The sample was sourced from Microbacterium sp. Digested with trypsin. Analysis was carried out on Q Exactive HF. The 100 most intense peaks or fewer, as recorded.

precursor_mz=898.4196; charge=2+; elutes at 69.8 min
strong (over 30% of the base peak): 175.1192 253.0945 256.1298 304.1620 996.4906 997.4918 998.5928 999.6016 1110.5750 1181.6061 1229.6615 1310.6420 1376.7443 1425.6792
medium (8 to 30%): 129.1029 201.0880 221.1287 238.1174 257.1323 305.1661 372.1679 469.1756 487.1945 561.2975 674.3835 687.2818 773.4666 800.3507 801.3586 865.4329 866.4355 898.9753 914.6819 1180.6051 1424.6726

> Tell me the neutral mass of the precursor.
Taking the proton mass 1.00728 off the m/z and then multiplying by 2 gives 1794.825 Da.

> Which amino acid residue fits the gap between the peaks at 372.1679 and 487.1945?
gap=115.0266; residue=aspartate (D); residue mass=115.0269

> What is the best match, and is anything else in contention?
- FSHDEAIMYGIIDER: secure

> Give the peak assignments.
175.12 [y1], 304.16 [y2], 865.43 [y7], 996.49 [y8], 1180.61 [y10], 1424.67 [y12], 372.17 [b3], 487.19 [b4], 687.28 [b6], 800.35 [b7], 305.17 [y2 13C], 866.44 [y7 13C], 997.49 [y8 13C]

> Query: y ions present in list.
y1, y2, y7, y8, y10 and y12.

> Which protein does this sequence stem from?
Fumarylacetoacetate hydrolase family protein (NMQ05_10020, A0ACD4B1T4, Microbacterium maritypicum), residues 6 to 20 (other genes whose proteins hold it: 1).

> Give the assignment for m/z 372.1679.
The identity of the m/z 372.1679 peak is b3: the first 3 residues (FSH), charge 1+.

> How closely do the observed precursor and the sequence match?
Computed m/z 898.4196, giving 0.0 ppm error.